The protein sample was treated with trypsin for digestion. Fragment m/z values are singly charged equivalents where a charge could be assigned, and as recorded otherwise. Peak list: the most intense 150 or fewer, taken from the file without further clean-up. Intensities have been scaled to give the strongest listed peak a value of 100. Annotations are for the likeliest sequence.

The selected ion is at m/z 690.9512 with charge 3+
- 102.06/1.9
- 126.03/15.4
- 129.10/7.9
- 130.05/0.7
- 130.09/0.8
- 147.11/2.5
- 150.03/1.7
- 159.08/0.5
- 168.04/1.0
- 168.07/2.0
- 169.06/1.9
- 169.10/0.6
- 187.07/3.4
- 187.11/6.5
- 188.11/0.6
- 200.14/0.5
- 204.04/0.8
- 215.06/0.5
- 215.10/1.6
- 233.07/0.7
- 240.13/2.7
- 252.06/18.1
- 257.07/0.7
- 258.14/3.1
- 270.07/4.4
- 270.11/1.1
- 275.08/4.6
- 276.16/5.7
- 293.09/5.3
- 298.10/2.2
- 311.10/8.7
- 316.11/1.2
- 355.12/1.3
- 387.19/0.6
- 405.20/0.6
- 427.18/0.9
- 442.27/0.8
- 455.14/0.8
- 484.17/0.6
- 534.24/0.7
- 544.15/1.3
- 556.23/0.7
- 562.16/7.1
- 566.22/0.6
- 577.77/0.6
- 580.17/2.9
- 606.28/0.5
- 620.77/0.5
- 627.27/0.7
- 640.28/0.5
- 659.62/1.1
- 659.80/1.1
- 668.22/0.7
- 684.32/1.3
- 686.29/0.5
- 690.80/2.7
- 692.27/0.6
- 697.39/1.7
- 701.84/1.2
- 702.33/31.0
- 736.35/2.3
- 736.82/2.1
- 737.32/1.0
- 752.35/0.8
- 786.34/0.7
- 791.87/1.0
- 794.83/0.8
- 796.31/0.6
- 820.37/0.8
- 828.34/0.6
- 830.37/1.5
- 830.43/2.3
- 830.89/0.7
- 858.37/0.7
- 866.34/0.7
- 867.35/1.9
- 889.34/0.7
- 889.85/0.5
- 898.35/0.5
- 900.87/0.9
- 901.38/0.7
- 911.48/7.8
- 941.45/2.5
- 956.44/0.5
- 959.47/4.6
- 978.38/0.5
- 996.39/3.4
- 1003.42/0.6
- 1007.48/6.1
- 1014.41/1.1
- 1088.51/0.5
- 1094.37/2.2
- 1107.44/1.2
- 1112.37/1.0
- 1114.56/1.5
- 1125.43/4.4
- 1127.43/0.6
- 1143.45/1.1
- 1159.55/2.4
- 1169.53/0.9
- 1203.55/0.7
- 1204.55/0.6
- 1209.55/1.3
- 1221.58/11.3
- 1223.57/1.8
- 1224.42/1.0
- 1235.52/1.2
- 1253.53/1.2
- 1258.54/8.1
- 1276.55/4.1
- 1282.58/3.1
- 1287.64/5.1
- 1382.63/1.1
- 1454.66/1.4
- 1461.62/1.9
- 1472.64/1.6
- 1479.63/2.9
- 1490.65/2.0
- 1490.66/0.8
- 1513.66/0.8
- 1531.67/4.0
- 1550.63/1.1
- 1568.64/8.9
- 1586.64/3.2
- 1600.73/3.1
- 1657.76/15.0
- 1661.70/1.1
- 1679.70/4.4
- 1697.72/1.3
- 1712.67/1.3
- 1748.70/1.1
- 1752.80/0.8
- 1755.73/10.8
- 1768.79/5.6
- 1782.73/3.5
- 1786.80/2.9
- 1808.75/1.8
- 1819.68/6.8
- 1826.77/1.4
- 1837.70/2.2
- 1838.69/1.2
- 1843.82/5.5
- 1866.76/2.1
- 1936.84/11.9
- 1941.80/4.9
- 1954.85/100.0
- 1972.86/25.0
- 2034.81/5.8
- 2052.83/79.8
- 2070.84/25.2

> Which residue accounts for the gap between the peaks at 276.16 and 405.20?
The difference is 129.04, which corresponds to glutamate (E), residue mass 129.04.

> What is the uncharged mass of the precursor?
Using (m/z − 1.00728) × 3, the mass is 2069.832 Da.

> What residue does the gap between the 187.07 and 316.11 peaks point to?
The separation is 129.04, consistent with glutamate (E) at residue mass 129.04.

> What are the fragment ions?
147.11 = y1+ +K | 276.16 = y2+ +E | 405.20 = y3+ +E | 534.24 = y4+ +E | 702.33 = y6+ +PA | 830.43 = y7+ +K | 959.47 = y8+ +E | 1088.51 = y9+ +E | 1159.55 = y10+ +A | 1287.64 = y11+ +K | 701.84 = y12++ +D | 1755.73 = y15+ +GES[Phospho] | 1941.80 = y17+ +GE | 187.07 = b2+ +EG | 316.11 = b3+ +E | 1112.37 = b10+ | 898.35 = b16++ | 129.10 = y1-H2O+ | 130.09 = y1-NH3+ | 258.14 = y2-H2O+ | 387.19 = y3-H2O+ | 684.32 = y6-H2O+ | 941.45 = y8-H2O+ | 736.35 = y13-H3PO4++ | 1600.73 = y14-H3PO4+ | 1657.76 = y15-H3PO4+ | 1786.80 = y16-H3PO4+ | 1866.76 = y16-H2O+ | 1843.82 = y17-H3PO4+ | 169.06 = b2-H2O+ | 298.10 = b3-H2O+ | 355.12 = b4-H2O+ | 484.17 = b5-H2O+ | 1014.41 = b10-H3PO4+ | 1094.37 = b10-H2O+ | 1143.45 = b11-H3PO4+ | 1697.72 = b16-H3PO4+ | 889.34 = b16-H2O++ | 1826.77 = b17-H3PO4+ | 102.06 = a1+ | 159.08 = a2+ | 2070.84 = prec+ | 427.18 = PAEE internal | 556.23 = PAEEE internal

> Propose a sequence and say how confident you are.
EGEGES[Phospho]DKAEEKPAEEEK (0.99)

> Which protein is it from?
Failed axon connections protein (A0A913XQ18), residues 327 to 344.

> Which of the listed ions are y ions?
y1, y2, y3, y4, y6, y7, y8, y9, y10, y11, y12, y15 and y17.

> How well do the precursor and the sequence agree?
m/z (calc) = 690.9511; error = +0.2 ppm.

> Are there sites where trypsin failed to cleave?
The chain stayed uncut after K8, which makes 1.